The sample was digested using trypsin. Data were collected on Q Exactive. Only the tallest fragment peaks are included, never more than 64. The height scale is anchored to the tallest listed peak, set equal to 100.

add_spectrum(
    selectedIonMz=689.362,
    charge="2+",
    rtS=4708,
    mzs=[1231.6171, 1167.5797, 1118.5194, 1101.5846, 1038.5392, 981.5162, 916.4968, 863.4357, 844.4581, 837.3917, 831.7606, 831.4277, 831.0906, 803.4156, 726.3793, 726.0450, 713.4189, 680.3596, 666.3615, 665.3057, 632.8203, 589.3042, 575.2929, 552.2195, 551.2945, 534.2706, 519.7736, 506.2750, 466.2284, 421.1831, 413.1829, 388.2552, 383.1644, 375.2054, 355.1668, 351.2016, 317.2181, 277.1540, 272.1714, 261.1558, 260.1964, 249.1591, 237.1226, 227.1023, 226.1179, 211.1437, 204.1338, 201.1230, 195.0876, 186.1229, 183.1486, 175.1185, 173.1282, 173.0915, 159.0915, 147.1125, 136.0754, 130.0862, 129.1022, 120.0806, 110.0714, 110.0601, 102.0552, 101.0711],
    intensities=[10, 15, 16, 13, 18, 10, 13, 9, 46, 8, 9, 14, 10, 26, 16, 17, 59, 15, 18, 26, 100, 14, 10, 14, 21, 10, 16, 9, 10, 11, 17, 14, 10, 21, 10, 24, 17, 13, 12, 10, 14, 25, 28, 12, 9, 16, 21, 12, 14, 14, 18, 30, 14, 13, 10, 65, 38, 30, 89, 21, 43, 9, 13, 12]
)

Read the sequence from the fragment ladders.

Precursor: m/z 689.362; charge: 2+; neutral mass: 1376.709 Da.

Beginning at water plus a proton (19.018), read the y ions from the C-terminus:
y1 147.1125: +128.0947 = K
y2 260.1964: +113.0839 = L/I
y3 317.2181: +57.0217 = G
y4 388.2552: +71.0371 = A
y(n) 713.4189: +325.1637 = unidentified residues
y(n) 844.4581: +131.0392 = M
y(n) 981.5162: +137.0581 = H
y(n) 1038.5392: +57.0230 = G
y(n) 1167.5797: +129.0405 = E
Remainder from the last y ion to MH+: 210.14 = a gap that could be L/I + P

b fragments, read from the N-terminus, starting with one proton (1.007):
b2 211.1437: +210.1364 = a gap that could be L/I + P
b(n) 534.2706: +323.1269 = a gap that could be H + W
b(n) 665.3057: +131.0351 = M
b(n) 1118.5194: +453.2137 = unidentified residues
b(n) 1231.6171: +113.0977 = L/I
Whole peptide (MH+, less water) minus the last b ion: 128.09 = K

Partial sequence: {210.1364}EGHM{325.1637}AGLK. Leu and Ile weigh the same, so both are written L.

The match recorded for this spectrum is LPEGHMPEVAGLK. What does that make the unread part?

210.1364: LP, 210.137 by calculation
325.1637: PEV, 325.164 by calculation
Whole peptide: calculated 1376.712 Da, measured 1376.709.

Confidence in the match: 0.99
Assigned peaks:
- imm E, 102.0552
- imm H, 110.0714
- y1-H2O, 129.1022
- y1-NH3, 130.0862
- y1, 147.1125
- a2, 183.1486
- int GH, 195.0876
- b2, 211.1437
- int PE, 227.1023
- y2, 260.1964
- y3, 317.2181
- y4, 388.2552
- int PEGH, 421.1831
- a5, 506.2750
- y10(2+), 519.7736
- b5, 534.2706
- int PEGHM, 552.2195
- y11-H2O(2+), 575.2929
- y12(2+), 632.8203
- b6, 665.3057
- parent-H2O(2+), 680.3596
- y7, 713.4189
- y8, 844.4581
- y9, 981.5162
- y10, 1038.5392
- b11, 1118.5194
- y11, 1167.5797
- b12, 1231.6171